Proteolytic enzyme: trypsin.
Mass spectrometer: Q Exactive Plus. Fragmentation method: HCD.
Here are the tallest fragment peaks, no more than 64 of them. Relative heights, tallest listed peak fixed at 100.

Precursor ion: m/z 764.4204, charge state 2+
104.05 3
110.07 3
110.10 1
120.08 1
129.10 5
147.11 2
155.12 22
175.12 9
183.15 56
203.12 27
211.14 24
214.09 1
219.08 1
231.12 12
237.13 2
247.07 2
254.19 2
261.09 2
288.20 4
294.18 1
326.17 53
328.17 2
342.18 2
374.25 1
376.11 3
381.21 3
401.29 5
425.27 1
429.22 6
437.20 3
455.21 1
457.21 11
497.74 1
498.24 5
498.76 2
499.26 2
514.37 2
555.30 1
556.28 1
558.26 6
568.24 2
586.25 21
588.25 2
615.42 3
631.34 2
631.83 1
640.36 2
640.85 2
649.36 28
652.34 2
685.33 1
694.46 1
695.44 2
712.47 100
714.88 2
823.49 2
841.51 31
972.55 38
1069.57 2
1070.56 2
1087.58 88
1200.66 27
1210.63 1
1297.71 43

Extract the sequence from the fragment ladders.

A precursor at m/z 764.4204 with charge 2+ means a neutral mass of 1526.826 Da.

Take water plus a proton (19.018) as the start and read the y series from the C-terminus:
y1 175.12: +156.10 = R
y2 288.20: +113.08 = L/I
y3 401.29: +113.09 = L/I
y4 514.37: +113.08 = L/I
y5 615.42: +101.05 = T
y6 712.47: +97.05 = P
y7 841.51: +129.04 = E
y8 972.55: +131.04 = M
y9 1087.58: +115.03 = D
y10 1200.66: +113.08 = L/I
y11 1297.71: +97.05 = P
Intact peptide (MH+) less the final y ion: 230.12 = a gap, perhaps M + V

b-ion ladder, read starting at the N-terminus, from a single proton (1.007):
b2 231.12: +230.11 = a gap, perhaps M + V
b3 328.17: +97.05 = P
b5 556.28: +228.11 = a gap, perhaps D + L/I, or E + V, or M + P

Result: [gap 230.11]PLDMEPTLLLR, incomplete where a mass is shown. I and L are not distinguished.

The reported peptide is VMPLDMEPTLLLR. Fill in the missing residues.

VM accounts for the 230.11 gap (calc. 230.109).
Whole peptide: calculated 1526.820 Da, measured 1526.826.

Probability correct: 0.99
Peak identities: 104.05 = M immonium, 175.12 = y_1, 183.15 = internal-PL-CO, 203.12 = a_2, 211.14 = internal-PL, 219.08 = internal-DM-CO, 231.12 = b_2, 247.07 = internal-DM, 261.09 = internal-ME, 288.20 = y_2, 326.17 = internal-PLD, 328.17 = b_3, 342.18 = internal-MPL, 376.11 = internal-DME, 401.29 = y_3, 425.27 = internal-PTLL, 457.21 = internal-MPLD, 514.37 = y_4, 556.28 = b_5, 586.25 = internal-PLDME, 615.42 = y_5, 640.36 = y_11-H2O++, 640.85 = y_11-NH3++, 649.36 = y_11++, 694.46 = y_6-H2O, 695.44 = y_6-NH3, 712.47 = y_6, 714.88 = y_12++, 841.51 = y_7, 972.55 = y_8, 1069.57 = y_9-H2O, 1087.58 = y_9, 1200.66 = y_10, 1297.71 = y_11